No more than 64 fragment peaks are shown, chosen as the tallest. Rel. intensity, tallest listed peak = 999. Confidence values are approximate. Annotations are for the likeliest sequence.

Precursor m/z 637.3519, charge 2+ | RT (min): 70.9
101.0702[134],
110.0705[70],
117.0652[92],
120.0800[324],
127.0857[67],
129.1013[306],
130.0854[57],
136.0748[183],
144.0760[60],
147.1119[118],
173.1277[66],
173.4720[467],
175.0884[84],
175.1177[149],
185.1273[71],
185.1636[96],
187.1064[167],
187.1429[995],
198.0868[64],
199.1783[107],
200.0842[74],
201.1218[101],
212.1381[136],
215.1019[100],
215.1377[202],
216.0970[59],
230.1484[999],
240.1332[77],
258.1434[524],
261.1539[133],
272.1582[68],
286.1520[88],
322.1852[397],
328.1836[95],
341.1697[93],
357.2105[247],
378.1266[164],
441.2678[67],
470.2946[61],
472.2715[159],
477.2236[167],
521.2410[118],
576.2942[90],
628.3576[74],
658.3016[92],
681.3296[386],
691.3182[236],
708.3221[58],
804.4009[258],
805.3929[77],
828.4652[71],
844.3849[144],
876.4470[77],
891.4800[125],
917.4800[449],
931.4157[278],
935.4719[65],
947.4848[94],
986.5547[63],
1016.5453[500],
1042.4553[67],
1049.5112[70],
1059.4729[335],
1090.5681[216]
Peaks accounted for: 117.0652 (a1), 129.1013 (y1-H2O), 130.0854 (y1-NH3), 147.1119 (y1), 230.1484 (a2), 240.1332 (b2-H2O), 258.1434 (b2), 261.1539 (y2), 328.1836 (int LDV), 357.2105 (b3), 441.2678 (int VLLD), 470.2946 (b4), 477.2236 (y4), 576.2942 (y5), 691.3182 (y6), 804.4009 (y7), 917.4800 (y8), 1016.5453 (y9)
Peptide call: (cam)-SLVLLDVSENK
Confidence: 60%
Lower-ranked matches: anything else, 40%
Measured neutral mass: 1272.689 Da

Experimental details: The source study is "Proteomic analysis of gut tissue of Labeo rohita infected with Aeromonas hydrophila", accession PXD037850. This sample is of Labeo rohita origin. The sample: material: intestine tissue; treatment: vehicle (PBS injection); time: 48 hours post infection. The protease here was trypsin. Acquired on Orbitrap Fusion with HCD.